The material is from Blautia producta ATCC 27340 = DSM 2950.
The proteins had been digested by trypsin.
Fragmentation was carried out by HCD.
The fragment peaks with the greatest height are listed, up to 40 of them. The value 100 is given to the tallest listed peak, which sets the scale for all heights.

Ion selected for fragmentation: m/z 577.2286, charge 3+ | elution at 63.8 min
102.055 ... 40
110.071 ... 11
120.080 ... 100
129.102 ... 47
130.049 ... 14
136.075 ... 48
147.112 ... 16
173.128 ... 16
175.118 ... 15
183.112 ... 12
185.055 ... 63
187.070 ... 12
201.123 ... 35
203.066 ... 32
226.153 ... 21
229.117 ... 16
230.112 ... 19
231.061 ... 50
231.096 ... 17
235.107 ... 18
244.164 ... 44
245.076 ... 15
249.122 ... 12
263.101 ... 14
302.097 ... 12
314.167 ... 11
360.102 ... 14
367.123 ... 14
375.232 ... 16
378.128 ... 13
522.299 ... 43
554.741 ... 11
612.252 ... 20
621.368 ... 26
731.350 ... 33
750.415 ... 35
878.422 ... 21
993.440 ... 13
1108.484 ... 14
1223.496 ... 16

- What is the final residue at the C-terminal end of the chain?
  Lysine, K.

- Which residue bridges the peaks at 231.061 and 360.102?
  The difference is 129.041, which corresponds to glutamate (E), residue mass 129.043.

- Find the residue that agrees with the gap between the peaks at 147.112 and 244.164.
  For a gap of 97.052, the match is proline (P), with residue mass 97.053.

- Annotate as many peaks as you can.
  120.080: imm. F
231.061: b2
129.102: y1-H2O
244.164: y2
102.055: imm. E
731.350: y6
203.066: a2
226.153: y2-H2O
878.422: y7
612.252: y10²⁺
1223.496: y10
147.112: y1
360.102: b3
1108.484: y9
378.128: int(FDD)
993.440: y8
554.741: y9²⁺

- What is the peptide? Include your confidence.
  DDEFDDDFDDEKPK (0.99)